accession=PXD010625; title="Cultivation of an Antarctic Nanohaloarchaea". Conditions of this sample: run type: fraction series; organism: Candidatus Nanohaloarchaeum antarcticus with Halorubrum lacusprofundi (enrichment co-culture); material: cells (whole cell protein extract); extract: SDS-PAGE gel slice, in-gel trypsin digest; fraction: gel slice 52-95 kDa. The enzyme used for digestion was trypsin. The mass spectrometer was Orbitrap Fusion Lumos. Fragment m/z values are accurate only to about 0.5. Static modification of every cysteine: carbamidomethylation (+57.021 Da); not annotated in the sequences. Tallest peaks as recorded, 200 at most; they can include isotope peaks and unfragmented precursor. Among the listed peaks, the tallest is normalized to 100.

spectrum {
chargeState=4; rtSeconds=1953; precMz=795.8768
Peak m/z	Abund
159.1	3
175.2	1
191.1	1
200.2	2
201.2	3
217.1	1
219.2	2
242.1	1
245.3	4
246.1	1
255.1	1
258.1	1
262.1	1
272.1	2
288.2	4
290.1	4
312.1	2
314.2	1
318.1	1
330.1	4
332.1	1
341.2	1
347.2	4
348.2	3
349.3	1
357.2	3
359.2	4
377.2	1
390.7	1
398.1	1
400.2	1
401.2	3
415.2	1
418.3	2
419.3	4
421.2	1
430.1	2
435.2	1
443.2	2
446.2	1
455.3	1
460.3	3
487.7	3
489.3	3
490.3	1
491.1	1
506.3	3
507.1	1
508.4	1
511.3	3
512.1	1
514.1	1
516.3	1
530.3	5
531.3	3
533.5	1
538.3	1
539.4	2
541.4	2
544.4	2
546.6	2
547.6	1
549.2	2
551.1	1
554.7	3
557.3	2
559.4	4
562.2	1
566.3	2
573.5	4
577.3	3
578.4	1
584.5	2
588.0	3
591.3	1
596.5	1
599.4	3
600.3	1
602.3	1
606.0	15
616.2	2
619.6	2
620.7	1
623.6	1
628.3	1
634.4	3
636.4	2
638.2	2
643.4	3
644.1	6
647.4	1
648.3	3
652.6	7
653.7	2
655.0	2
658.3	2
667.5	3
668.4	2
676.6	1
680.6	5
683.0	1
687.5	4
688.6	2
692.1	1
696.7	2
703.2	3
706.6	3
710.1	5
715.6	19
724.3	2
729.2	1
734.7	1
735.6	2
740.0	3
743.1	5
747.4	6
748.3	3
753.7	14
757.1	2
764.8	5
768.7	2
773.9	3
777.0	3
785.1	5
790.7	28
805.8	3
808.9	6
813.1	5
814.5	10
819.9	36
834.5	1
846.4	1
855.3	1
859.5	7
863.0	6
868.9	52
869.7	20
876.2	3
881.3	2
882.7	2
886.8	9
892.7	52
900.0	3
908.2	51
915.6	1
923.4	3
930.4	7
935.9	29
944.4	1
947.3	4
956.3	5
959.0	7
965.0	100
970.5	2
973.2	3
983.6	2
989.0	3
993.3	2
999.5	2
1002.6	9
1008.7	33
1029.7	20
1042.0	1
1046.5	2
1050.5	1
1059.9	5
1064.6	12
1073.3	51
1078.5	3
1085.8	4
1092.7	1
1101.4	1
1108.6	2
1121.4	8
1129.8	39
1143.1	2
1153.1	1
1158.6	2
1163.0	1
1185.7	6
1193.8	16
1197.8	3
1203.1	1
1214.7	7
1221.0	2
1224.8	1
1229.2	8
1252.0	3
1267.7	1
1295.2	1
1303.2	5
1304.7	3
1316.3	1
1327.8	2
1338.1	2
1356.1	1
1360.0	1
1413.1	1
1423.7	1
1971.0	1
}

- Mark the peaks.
    288.2 y2 +LR
  460.3 y4 +AT
  859.5 y16(2+)
  908.2 y17(2+) +P
  606.0 y17(3+)
  965.0 y18(2+) +N
  1029.7 y19(2+) +E
  1073.3 y20(2+) +S
  715.6 y20(3+)
  1129.8 y21(2+) +L
  753.7 y21(3+)
  1193.8 y22(2+) +Q
  1229.2 y23(2+) +A
  819.9 y23(3+)
  868.9 y24(3+) +F
  892.7 y25(3+) +A
  935.9 y26(3+) +E
  159.1 b2 +SA
  290.1 b3 +M
  506.3 b5 +SE
  577.3 b6 +A
  724.3 b7 +F
  923.4 b9 +AQ
  359.2 b4-H2O
  886.8 y25-H2O(3+) or y25-NH3(3+)
  507.1 b5 M+1
  578.4 b6 M+1

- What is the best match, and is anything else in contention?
  1. SAMSEAFAQLSENPGNKDEAESARAEATLR (very high, 99%)

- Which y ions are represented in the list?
  y2, y4, y16, y17, y18, y19, y20, y21, y22, y23, y24, y25 and y26.

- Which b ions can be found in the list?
  b2, b3, b5, b6, b7 and b9.